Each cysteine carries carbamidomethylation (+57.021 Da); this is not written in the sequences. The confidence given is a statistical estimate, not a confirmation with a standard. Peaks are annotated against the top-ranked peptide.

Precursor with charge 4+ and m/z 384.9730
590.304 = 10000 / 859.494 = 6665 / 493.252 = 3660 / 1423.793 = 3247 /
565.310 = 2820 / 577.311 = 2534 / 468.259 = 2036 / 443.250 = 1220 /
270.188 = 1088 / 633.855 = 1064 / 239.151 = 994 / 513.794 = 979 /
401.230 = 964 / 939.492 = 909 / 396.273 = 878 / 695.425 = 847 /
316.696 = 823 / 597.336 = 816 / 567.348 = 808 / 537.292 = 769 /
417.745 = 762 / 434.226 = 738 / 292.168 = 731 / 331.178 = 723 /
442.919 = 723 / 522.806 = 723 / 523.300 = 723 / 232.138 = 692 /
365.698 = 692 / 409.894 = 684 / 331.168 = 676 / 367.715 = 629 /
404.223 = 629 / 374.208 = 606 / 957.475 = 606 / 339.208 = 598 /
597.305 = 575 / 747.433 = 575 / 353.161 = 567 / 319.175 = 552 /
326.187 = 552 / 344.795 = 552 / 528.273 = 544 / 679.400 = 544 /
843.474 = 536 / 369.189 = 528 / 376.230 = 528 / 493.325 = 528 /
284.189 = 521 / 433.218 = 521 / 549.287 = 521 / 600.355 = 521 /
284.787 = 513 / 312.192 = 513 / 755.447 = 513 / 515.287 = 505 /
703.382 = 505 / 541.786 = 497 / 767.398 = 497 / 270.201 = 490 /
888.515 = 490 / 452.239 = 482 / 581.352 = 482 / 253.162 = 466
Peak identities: 232.138 -> y2 | 493.252 -> y5 | 590.304 -> y6 | 859.494 -> y8 | 409.894 -> y11^3 | 442.919 -> y12^3 | 1423.793 -> y13 | 369.189 -> internal RPD | 468.259 -> internal VRPD | 565.310 -> internal PVRPD
Rank 1: LPVRPDLRPGGFGR (confidence 0.98)
Elemental formula: C69H113N23O17 | Share of listed intensity explained: 45% | Bond coverage: 7 of 13 | Organism: Caulobacter vibrioides | Precursor neutral mass: 1535.863 Da | Order taken from the database: R4-D6, L7-R8, G10-F12, G13-R14

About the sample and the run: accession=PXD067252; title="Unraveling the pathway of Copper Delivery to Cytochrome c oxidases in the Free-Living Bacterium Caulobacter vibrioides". The sample derives from Caulobacter vibrioides NA1000. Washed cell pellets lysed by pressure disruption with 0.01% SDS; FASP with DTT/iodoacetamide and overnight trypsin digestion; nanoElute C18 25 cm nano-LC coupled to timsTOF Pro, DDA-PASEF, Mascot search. Conditions of this sample: strain: NA1000; material: whole cells. The protease used was trypsin. Acquisition was done on timsTOF Pro.